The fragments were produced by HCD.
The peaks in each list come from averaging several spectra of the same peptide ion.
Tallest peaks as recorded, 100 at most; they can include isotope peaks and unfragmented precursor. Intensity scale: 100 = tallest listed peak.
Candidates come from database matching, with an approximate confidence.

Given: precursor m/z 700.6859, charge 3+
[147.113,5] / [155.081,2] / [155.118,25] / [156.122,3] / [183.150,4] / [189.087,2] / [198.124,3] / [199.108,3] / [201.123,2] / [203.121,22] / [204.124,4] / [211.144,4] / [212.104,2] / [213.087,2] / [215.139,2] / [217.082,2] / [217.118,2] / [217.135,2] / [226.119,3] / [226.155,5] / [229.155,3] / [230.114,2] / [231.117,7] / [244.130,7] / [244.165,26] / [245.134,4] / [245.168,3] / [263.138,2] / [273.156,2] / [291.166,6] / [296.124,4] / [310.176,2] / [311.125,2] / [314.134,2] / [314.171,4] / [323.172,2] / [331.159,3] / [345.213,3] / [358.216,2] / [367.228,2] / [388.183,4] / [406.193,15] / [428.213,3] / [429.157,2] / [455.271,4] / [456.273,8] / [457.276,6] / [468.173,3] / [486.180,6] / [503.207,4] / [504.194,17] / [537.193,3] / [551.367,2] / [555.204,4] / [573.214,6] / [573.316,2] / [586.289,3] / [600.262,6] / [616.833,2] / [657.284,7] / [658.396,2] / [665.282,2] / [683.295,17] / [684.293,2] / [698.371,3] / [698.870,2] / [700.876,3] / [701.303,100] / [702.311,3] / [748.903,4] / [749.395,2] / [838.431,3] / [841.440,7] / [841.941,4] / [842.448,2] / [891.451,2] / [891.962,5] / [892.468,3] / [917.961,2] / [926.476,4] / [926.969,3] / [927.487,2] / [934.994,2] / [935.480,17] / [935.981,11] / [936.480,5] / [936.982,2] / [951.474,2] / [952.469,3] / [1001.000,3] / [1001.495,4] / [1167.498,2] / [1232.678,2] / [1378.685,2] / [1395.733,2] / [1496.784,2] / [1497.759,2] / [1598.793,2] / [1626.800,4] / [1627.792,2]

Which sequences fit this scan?
VMSTGQTYN[Deamidated]ADRLGIFTPK
Conf.: confident

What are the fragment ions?
y1 (147.113); a2 (203.121); a2 M+1 (204.124); y2-H2O (226.155); b2 (231.117); y2 (244.165); y2 M+1 (245.168); y3 (345.213); int. TGQT (388.183); y11(2+) (616.833); y12(2+) (698.371); y12(2+) M+1 (698.870); y13(2+) (748.903); y13(2+) M+1 (749.395); y15(2+) (841.440); y15(2+) M+1 (841.941); y15(2+) M+2 (842.448); y16(2+) (891.962); y16(2+) M+1 (892.468); y17-H2O(2+) (926.476); y17-H2O(2+) M+1 (926.969); y17(2+) (935.480); y17(2+) M+1 (935.981); y17(2+) M+2 (936.480); y17(2+) M+3 (936.982); y18(2+) (1001.000); y18(2+) M+1 (1001.495); y11 (1232.678); y12-NH3 (1378.685); y12 (1395.733); y13 (1496.784)

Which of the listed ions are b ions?
b2.